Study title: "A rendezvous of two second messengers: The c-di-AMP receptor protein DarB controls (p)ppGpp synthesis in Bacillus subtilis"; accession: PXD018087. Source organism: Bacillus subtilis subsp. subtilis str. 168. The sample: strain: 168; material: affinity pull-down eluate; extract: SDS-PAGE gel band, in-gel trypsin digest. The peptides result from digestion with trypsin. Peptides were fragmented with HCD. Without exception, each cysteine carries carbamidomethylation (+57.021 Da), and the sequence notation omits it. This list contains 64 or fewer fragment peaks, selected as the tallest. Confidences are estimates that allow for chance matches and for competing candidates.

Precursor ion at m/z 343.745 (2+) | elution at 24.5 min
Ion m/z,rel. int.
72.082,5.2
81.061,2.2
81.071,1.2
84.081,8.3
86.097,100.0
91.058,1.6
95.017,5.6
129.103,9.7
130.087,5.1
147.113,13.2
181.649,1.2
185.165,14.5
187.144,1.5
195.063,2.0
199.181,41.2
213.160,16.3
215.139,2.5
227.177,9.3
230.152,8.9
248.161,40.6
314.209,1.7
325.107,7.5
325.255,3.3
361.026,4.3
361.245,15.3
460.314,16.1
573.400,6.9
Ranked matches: not identified